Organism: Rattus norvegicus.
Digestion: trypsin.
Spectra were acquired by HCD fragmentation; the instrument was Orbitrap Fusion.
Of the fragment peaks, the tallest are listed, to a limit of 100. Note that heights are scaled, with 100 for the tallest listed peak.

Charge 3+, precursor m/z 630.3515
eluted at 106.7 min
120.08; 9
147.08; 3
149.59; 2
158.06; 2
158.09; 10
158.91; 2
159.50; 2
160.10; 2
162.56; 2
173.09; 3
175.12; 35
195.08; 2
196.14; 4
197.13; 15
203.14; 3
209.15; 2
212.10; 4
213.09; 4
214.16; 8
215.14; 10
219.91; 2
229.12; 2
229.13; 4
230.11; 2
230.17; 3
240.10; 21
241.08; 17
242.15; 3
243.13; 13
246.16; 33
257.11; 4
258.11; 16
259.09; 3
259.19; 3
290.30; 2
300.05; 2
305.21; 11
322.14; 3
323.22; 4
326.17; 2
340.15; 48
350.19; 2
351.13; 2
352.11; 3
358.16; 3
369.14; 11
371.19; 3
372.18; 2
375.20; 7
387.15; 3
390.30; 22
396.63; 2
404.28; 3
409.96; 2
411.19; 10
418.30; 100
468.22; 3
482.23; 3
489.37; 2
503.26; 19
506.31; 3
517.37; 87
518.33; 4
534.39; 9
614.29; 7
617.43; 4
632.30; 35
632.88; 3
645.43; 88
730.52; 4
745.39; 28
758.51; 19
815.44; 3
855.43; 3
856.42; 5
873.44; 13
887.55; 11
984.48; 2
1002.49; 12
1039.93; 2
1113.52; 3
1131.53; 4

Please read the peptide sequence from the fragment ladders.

The neutral mass calculated from the precursor m/z 630.3515 and charge 3+ is 1888.033 Da.

Take water plus a proton (19.018) as the start and read the y series from the C-terminus:
y1 175.12: +156.10 = R
y2 246.16: +71.04 = A
y3 375.20: +129.04 = E
y4 503.26: +128.06 = Q
y5 632.30: +129.04 = E
y6 745.39: +113.09 = L/I
y7 873.44: +128.05 = Q
y8 1002.49: +129.05 = E
y9 1131.53: +129.04 = E
The whole peptide (MH+) lies 757.51 above the last y ion, matching a stretch of undetermined residues

b ions in order from the N-terminus, measured from a proton (1.007):
b1 418.30: +417.29 = L/I with the terminal +304.21
b2 517.37: +99.07 = V
b3 645.43: +128.06 = Q
b4 758.51: +113.08 = L/I
b5 887.55: +129.04 = E

For the matched peptide, (tmtpro)-IVQLEEQIEQEAR, the calculated mass is 1888.023 Da. Telling L from I takes more than these masses.

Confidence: secure, 99%
Matched peaks:
ion	m/z
y1	175.12
y2	246.16
y3	375.20
y4	503.26
y5	632.30
y6	745.39
y7	873.44
y8	1002.49
y9	1131.53
b1	418.30
b2	517.37
b3	645.43
b4	758.51
b5	887.55
y1-NH3	158.09
y2-NH3	229.13
y5-H2O	614.29
y7-H2O	855.43
y7-NH3	856.42
y8-H2O	984.48
y9-H2O	1113.52
a1	390.30
a2	489.37
a3	617.43
a4	730.52
QL-CO internal	214.16
LE-CO internal	215.14
EQ-CO internal	230.11
EQ-H2O internal	240.10
EE-H2O internal	241.08
QL internal	242.15
LE internal	243.13
EQ internal	258.11
EE internal	259.09
EEQ-H2O internal	369.14
QLE internal	371.19
LEE internal	372.18
EEQ internal	387.15
cleaved tag	305.21